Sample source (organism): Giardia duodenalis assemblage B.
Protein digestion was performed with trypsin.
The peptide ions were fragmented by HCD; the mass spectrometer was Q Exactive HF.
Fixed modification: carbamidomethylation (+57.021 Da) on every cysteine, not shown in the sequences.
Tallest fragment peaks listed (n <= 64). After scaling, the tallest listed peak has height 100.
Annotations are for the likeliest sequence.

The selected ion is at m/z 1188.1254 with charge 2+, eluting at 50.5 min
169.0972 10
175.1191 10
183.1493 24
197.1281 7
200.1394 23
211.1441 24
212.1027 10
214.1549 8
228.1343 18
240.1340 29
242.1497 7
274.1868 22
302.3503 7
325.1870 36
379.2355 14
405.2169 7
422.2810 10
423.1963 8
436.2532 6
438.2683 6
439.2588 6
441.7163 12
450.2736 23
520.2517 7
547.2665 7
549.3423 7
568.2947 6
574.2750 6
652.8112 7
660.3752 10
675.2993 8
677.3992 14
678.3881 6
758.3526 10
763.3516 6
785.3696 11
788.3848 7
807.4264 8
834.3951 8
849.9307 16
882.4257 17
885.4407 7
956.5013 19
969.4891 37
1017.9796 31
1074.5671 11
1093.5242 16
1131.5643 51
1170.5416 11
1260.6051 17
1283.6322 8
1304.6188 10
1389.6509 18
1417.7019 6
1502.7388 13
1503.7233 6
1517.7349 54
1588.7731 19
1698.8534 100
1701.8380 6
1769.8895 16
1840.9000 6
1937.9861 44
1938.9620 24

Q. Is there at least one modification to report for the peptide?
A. Nope.

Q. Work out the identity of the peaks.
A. 175.1191 y1 +R, 274.1868 y2 +V, 763.3516 y7, 834.3951 y8 +A, 1131.5643 y11 +PSL, 1260.6051 y12 +E, 1389.6509 y13 +E, 1502.7388 y14 +L, 1698.8534 y16 +PV, 849.9307 y16(2+), 1769.8895 y17 +A, 885.4407 y17(2+), 1937.9861 y19 +PA, 969.4891 y19(2+), 1074.5671 y21(2+) +PL, 228.1343 b2 +NL, 325.1870 b3 +P, 438.2683 b4 +L, 677.3992 b7 +PAA, 660.3752 b7-NH3, 200.1394 a2, 169.0972 int. PA, 183.1493 int. LP-CO, 197.1281 int. PV, 211.1441 int. LP, 240.1340 int. PAA, 379.2355 int. PLPA, 436.2532 int. PAAPV, 450.2736 int. PLPAA, 549.3423 int. PAAPVL, 568.2947 int. PVLEE

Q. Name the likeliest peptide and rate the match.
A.
- NLPLPAAPVLEEPSLATGTDDVR (99%)

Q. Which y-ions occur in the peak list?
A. y1, y2, y7, y8, y11, y12, y13, y14, y16, y17, y19 and y21.

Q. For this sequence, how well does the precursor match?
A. The mass error is -0.7 ppm, as the calculated m/z is 1188.1263.